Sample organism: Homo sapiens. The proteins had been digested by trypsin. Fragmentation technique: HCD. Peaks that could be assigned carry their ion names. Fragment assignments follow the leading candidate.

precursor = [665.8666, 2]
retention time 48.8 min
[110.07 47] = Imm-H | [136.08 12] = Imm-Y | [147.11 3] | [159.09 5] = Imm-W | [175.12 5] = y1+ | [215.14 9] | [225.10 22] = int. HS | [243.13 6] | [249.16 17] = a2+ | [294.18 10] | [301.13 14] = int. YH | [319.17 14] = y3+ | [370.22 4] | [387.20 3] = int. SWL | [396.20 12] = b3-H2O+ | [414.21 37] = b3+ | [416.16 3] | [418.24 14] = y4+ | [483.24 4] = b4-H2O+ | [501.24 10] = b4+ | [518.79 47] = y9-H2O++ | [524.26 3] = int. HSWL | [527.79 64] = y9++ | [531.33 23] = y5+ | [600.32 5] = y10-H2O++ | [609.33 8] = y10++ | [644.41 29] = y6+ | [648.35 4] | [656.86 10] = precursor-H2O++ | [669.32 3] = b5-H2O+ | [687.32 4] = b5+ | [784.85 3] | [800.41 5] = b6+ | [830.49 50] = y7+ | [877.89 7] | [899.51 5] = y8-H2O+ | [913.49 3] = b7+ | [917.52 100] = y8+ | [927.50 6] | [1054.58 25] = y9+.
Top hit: LYHSWLLVGSR, 99%
Theoretical neutral mass: 1329.7194 Da
Precursor error: -0.5 ppm
Intensity explained: 91%
Protein: Semaphorin-4F (SEMA4F, O95754)
Residues: 492-502
Neutral mass: 1329.719 Da
Residues the ladder does not order: G9-S10